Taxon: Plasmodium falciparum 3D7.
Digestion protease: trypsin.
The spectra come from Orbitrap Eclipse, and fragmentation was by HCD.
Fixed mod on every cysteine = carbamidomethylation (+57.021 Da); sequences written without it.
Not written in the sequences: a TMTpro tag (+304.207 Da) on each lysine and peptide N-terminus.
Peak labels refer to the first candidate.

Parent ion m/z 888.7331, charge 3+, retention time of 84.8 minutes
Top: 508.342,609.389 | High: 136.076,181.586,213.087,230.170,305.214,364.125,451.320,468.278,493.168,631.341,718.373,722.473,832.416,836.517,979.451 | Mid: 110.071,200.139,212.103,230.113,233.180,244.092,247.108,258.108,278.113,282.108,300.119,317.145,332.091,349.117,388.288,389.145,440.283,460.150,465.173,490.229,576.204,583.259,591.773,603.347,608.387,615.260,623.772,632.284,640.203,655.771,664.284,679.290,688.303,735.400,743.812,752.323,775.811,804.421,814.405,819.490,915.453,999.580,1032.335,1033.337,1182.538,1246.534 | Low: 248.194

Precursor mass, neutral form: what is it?
2663.177 Da [(m/z − 1.00728) × 3].

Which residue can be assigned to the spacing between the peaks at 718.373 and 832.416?
The distance between the peaks is 114.043, which fits the residue mass of asparagine (N), 114.043.

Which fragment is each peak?
451.32  y1
508.34  y2
609.39  y3
722.47  y4
836.52  y5
999.58  y6
468.28  b1
631.34  b2
718.37  b3
832.42  b4
979.45  b5
819.49  y5-NH3
814.41  b4-H2O
915.45  b5-CH4SO
440.28  a1
603.35  a2
804.42  a4
230.11  int QE-CO
244.09  int DQ
258.11  int QE
278.11  int YN
349.12  int SNM(ox)
136.08  immonium Y
305.21  intact tag

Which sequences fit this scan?
YYSNM(ox)M(ox)S(ph)DQEYNITGK
Confidence in the match: 0.99

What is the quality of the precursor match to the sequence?
The theoretical m/z is 888.7333, which gives an error of -0.3 ppm.

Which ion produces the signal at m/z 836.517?
What appears at m/z 836.517 is y5, namely the last 5 residues (NITGK), charge 1+.

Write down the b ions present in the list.
b1, b2, b3, b4 and b5.